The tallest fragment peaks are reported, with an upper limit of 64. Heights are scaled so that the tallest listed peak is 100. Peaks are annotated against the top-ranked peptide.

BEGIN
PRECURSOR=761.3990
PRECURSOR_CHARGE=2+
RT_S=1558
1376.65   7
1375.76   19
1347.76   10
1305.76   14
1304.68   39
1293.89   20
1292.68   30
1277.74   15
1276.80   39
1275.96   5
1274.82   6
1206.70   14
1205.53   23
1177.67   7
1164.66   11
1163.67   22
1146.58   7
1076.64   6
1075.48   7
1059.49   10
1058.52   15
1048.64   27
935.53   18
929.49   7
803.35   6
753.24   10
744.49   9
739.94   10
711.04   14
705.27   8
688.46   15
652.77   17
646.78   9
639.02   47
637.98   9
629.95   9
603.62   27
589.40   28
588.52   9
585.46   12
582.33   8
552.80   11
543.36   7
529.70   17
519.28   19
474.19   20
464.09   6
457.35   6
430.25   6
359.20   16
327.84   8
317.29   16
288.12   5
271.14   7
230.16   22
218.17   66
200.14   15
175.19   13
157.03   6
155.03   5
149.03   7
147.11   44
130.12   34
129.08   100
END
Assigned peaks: 147.11 y1, 218.17 y2, 317.29 y3, 935.53 y8, 1048.64 y9, 1163.67 y10, 582.33 y10(2+), 1292.68 y11, 646.78 y11(2+), 711.04 y12(2+), 230.16 b2, 359.20 b3, 474.19 b4, 929.49 b8, 1058.52 b9, 1205.53 b10, 1304.68 b11, 1375.76 b12, 688.46 b12(2+), 129.08 y1-H2O, 200.14 y2-H2O, 1146.58 y10-NH3, 637.98 y11-H2O(2+), 457.35 b4-NH3, 1177.67 a10, 1347.76 a12, 1059.49 b9 M+1, 1164.66 y10 M+1, 1206.70 b10 M+1, 1305.76 b11 M+1, 1376.65 b12 M+1
Interpretation: TKEDLGREEFVAK
Match confidence: firm, 99%
Modified residues: none
Monoisotopic mass: 1520.7835 Da
Error: -0.0 ppm
Share of listed intensity explained: 59%
Bonds covered: 10 of 12
Protein match: Valine--tRNA ligase (valS, I7G5N8)
Location: 111-123
Species: Mycolicibacterium smegmatis
Observed mass: 1520.783 Da
Order taken from the database: G6-E8

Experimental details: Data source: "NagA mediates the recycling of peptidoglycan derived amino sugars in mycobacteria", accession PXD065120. The biological material was derived from Mycolicibacterium smegmatis. Experimental condition: material: whole cells; medium: Middlebrook 7H9; time: mid-exponential phase (OD600 0.8); genotype: wild type. Digest: trypsin. The instrument in this experiment was Orbitrap Fusion. Fragment m/z values are accurate only to about 0.5.